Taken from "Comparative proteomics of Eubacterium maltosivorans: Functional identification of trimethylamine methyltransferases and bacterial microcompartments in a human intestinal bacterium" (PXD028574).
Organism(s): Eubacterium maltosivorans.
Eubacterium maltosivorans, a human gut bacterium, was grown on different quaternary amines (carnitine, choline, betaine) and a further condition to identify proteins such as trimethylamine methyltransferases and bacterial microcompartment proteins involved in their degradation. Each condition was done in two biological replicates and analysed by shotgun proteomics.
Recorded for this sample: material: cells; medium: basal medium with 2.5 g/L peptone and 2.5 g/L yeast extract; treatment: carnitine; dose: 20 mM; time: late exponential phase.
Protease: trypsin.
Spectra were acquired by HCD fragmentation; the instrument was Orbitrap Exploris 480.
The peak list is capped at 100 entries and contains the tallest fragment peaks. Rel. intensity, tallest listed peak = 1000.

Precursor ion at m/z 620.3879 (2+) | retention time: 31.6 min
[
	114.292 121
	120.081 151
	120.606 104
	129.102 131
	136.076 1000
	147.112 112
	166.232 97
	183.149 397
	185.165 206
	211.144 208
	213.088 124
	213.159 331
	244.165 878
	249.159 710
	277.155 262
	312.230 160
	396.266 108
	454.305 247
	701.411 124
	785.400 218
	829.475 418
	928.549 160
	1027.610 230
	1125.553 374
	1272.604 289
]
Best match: VIVVGAIDNLVK (very likely, 90%)
Precursor mass error: +1.1 ppm; Backbone bonds with an ion: 5 of 11; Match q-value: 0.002; Protein's organism: Eubacterium maltosivorans; Observed mass: 1238.761 Da
Ions assigned: 829.48 y8 | 213.16 b2 | 1027.61 y10 | 185.17 a2 | 928.55 y9 | 312.23 b3 | 129.10 y1-H2O | 701.41 y6 | 147.11 y1